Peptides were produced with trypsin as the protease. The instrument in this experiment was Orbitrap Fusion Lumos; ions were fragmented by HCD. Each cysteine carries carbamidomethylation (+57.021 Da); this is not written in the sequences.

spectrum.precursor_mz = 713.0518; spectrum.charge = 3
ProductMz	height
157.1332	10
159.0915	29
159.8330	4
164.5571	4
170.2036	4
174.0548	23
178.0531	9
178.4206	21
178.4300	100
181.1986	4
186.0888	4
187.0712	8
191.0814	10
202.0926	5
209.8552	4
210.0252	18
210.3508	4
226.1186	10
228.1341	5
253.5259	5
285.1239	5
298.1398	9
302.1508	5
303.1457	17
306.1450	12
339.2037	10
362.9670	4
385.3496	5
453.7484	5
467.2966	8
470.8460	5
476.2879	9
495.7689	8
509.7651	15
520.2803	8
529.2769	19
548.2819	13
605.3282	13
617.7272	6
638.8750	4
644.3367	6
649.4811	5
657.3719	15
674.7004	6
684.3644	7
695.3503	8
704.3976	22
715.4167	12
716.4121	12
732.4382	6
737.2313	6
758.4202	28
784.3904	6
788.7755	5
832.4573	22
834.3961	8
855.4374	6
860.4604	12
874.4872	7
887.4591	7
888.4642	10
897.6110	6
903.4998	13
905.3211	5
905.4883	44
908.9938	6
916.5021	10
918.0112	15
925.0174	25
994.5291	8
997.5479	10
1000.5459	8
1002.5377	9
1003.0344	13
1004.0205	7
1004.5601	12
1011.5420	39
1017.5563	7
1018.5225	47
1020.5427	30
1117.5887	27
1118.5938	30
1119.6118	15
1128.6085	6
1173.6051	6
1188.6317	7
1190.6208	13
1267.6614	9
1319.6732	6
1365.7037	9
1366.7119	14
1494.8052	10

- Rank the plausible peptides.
  ALKYEVQGEVFTKPQLW(kyn)P, strong, 90%

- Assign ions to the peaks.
  y2 at 306.1450, y5 at 644.3367, y8 at 1020.5427, y9 at 1119.6118, b4 at 476.2879, b5 at 605.3282, b6 at 704.3976, b7 at 832.4573, b9 at 1018.5225, b9^2 at 509.7651, b10 at 1117.5887, b12 at 1365.7037, b16^2 at 916.5021, b17^2 at 1011.5420, y4-H2O at 529.2769, y8-H2O at 1002.5377, b17-NH3^2 at 1003.0344, a2 at 157.1332, internal PQL at 339.2037, internal KPQL at 467.2966, internal KYEV at 520.2803, immonium W at 159.0915, b10 iso1 at 1118.5938, b12 iso1 at 1366.7119

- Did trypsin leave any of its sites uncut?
  1 in total, after K3.

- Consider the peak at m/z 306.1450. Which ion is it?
  The signal at m/z 306.1450 corresponds to y2, namely the last 2 residues (WP), charge 1+.

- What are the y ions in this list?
  y2, y5, y8 and y9.

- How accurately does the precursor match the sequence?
  Expected m/z 713.0491; deviation +3.8 ppm.